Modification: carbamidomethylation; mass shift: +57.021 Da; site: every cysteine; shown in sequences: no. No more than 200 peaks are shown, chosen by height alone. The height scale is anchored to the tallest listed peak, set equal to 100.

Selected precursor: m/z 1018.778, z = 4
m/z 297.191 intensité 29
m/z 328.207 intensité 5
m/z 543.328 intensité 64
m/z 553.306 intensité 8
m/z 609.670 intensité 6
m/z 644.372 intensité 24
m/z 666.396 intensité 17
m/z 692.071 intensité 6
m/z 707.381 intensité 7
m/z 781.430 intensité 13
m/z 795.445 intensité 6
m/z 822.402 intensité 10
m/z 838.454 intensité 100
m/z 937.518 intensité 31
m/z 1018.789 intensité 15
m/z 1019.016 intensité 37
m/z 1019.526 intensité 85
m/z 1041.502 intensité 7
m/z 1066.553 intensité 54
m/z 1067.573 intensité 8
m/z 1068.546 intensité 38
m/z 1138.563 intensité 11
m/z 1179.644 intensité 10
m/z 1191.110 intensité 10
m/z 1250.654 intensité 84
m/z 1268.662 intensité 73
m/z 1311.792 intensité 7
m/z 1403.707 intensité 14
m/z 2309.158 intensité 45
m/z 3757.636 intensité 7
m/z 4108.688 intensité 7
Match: LQTNLHDFVSIPAKQQIEMDIQTQNIEVGHTPASIR, 90%
Chemical formula: C177H287N51O57S; Calculated mass: 4071.0848 Da; Cleavages seen: 12 of 35; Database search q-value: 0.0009; Observed mass: 4071.083 Da; Stretches of unproven order: L1-H6, F8-V9, S10-I11, P12-D20, I21-N25, P32-R36
Fragment ions: {"543.328": "y5", "644.372": "y6", "781.430": "y7", "838.454": "y8", "937.518": "y9", "1066.553": "y10", "1179.644": "y11", "707.381": "b6", "822.402": "b7", "1068.546": "b9", "1268.662": "b11", "2309.158": "b20", "553.306": "b5-NH3", "1138.563": "b10-NH3", "1250.654": "b11-H2O", "297.191": "PAK internal", "666.396": "PAKQQI internal"}

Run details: Source organism: Nitrososphaera viennensis EN76. Conditions of this sample: strain: EN76; material: cells; treatment: copper limitation (TETA chelator); time: 13 days; extract: TRIzol protein extract. Protease for the digest: trypsin. Source instrument: Q Exactive Plus. Where isotope peaks gave a fragment's charge, it was converted to its singly charged m/z.